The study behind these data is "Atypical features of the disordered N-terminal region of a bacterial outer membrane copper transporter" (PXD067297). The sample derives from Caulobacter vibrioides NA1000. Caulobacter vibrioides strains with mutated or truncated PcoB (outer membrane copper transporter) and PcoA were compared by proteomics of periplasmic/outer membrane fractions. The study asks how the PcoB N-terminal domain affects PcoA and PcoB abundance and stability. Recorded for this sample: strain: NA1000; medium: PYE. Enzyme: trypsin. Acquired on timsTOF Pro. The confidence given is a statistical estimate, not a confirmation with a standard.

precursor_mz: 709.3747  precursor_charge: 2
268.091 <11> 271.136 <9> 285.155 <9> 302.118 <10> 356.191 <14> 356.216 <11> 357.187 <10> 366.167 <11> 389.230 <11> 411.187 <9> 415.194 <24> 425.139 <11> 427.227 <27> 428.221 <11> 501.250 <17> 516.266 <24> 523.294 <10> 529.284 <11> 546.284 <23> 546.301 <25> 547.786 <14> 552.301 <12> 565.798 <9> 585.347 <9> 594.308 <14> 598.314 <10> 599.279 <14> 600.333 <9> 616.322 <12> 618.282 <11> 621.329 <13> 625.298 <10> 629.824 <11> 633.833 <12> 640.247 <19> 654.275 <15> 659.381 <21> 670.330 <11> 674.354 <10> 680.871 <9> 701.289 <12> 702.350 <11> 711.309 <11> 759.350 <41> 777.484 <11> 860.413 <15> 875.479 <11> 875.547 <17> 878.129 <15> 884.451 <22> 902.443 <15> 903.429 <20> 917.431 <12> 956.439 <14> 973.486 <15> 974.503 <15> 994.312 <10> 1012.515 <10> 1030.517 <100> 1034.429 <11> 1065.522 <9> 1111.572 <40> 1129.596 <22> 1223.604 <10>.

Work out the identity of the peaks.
[(516.266, "y6"), (759.350, "y8"), (356.216, "b3"), (546.284, "b4"), (659.381, "b5"), (902.443, "b7"), (973.486, "b8"), (1030.517, "b9"), (1129.596, "b10"), (271.136, "y3-H2O"), (428.221, "y5-NH3"), (884.451, "b7-H2O"), (1012.515, "b9-H2O"), (1111.572, "b10-H2O"), (285.155, "int. GVQ"), (356.191, "int. AGVQ")]

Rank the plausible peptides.
ILEW[Trp->Kynurenin]LNEAGVQAA
Probability correct: 90%
Alternatives: nothing close

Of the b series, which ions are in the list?
b3, b4, b5, b7, b8, b9 and b10.

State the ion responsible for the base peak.
m/z 1030.517 is assigned as b9, that is, the first 9 residues (ILEWLNEAG), charge 1+.

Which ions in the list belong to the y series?
y6 and y8.

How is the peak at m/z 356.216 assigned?
The peak at m/z 356.216 is assigned to b3, which represents the first 3 residues (ILE), charge 1+.